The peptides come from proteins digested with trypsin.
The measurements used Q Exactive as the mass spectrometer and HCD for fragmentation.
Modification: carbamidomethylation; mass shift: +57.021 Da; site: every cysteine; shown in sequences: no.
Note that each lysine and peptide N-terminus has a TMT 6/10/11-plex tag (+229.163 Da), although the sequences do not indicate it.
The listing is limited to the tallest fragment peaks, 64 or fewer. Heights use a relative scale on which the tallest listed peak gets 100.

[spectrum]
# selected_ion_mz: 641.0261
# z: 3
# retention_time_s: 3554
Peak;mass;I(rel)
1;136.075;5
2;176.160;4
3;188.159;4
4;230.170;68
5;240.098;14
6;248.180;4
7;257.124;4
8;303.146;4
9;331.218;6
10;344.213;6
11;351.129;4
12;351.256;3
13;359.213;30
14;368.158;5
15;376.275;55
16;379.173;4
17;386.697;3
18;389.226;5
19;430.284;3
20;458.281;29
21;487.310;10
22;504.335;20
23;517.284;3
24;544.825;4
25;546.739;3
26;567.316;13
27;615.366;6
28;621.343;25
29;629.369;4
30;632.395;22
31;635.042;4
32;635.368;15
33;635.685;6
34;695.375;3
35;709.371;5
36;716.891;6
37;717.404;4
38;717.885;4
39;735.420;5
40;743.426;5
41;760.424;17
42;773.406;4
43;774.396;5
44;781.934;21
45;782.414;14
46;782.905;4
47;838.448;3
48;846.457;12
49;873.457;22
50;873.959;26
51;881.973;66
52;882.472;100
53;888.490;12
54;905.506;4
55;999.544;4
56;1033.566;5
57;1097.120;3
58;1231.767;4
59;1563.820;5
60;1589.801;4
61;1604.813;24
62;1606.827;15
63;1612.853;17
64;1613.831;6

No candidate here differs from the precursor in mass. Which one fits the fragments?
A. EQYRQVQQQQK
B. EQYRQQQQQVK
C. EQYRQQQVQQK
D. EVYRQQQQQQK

EVYRQQQQQQK, listed as D. The counts of b and y ions that match are 9 for A, 4 for B, 7 for C and 13 for D.

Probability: 0.99
Assignments: 376.275 y1; 504.335 y2; 632.395 y3; 781.934 y10 2+; 359.213 b1; 458.281 b2; 621.343 b3; 389.226 b4 2+; 905.506 b5; 1033.566 b6; 517.284 b6 2+; 709.371 b9 2+; 773.406 b10 2+; 487.310 y2-NH3; 615.366 y3-NH3; 743.426 y4-NH3; 999.544 y6-NH3; 760.424 b4-NH3; 331.218 a1; 430.284 a2; 136.075 Imm-Y; 230.170 intact tag